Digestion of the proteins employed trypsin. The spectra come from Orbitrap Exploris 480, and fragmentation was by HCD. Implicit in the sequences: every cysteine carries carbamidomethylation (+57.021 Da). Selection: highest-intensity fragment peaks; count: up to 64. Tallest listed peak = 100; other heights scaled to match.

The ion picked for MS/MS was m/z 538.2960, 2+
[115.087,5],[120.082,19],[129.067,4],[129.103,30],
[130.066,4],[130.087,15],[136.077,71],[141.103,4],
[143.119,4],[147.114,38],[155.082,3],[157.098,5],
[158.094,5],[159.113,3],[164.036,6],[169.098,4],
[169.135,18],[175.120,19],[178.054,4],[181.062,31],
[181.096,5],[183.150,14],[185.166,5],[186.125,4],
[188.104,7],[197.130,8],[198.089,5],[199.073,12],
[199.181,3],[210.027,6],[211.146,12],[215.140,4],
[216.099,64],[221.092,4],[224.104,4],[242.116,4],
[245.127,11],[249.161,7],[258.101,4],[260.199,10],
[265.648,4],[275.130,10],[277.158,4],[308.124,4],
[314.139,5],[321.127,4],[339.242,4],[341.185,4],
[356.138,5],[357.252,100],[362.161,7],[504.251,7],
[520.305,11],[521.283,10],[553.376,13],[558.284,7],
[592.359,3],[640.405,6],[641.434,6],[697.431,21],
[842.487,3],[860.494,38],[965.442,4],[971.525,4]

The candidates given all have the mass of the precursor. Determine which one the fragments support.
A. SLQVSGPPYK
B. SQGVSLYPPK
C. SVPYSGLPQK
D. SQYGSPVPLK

The answer is D.

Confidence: almost certain, 99%
Fragment ions:
147.114 → y1
260.199 → y2
357.252 → y3
553.376 → y5
640.405 → y6
697.431 → y7
860.494 → y8
216.099 → b2
129.103 → y1-H2O
130.087 → y1-NH3
339.242 → y3-H2O
842.487 → y8-H2O
971.525 → y9-NH3
198.089 → b2-H2O
199.073 → b2-NH3
188.104 → a2
169.135 → internal PV-CO
183.150 → internal PL-CO
197.130 → internal PV
211.146 → internal PL
221.092 → internal YG
224.104 → internal GSP-H2O
242.116 → internal GSP
308.124 → internal YGS
341.185 → internal GSPV
136.077 → immonium Y